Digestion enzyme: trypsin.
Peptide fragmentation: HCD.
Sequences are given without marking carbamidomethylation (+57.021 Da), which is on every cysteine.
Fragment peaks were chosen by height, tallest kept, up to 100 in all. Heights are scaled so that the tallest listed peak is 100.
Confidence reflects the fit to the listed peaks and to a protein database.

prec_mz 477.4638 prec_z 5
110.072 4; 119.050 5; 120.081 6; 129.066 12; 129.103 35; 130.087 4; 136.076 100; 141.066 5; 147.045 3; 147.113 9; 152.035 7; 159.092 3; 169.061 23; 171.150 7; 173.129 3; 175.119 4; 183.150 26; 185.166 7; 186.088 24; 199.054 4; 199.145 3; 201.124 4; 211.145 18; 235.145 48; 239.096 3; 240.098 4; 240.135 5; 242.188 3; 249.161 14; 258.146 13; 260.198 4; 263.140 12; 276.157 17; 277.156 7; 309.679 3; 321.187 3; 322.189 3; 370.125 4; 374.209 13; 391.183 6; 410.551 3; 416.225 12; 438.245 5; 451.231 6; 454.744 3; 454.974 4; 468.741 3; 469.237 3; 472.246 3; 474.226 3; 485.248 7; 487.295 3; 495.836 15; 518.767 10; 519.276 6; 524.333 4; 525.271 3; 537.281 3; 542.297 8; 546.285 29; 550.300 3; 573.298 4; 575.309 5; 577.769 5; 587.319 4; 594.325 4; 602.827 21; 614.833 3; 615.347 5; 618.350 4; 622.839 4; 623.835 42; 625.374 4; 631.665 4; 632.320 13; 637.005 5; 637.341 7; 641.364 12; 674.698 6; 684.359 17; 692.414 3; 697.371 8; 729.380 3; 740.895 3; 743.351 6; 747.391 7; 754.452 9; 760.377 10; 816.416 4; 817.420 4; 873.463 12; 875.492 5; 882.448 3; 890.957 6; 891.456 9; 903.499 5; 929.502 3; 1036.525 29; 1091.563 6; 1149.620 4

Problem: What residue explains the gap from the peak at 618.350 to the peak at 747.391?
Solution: It works out to 129.041, which fits glutamate (E) (residue mass 129.043).

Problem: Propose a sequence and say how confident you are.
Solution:
#1 YVVLKGDQLYISEKEVKDEK | 99%

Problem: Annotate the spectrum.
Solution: 147.113 is y1, 276.157 is y2, 391.183 is y3, 519.276 is y4, 618.350 is y5, 309.679 is y5²⁺, 747.391 is y6, 875.492 is y7, 438.245 is y7²⁺, 1091.563 is y9, 546.285 is y9²⁺, 602.827 is y10²⁺, 684.359 is y11²⁺, 740.895 is y12²⁺, 890.957 is y15²⁺, 637.005 is y16³⁺, 674.698 is y17³⁺, 263.140 is b2, 903.499 is b8, 129.103 is y1-H2O, 130.087 is y1-NH3, 258.146 is y2-H2O, 729.380 is y6-H2O, 537.281 is y9-H2O²⁺, 882.448 is y15-NH3²⁺, 235.145 is a2, 472.246 is int(EVKD), 136.076 is immonium Y, 637.341 is y16³⁺ iso1, 891.456 is y15²⁺ iso1

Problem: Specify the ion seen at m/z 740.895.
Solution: m/z 740.895 represents y12²⁺, namely the last 12 residues (LYISEKEVKDEK), charge 2+.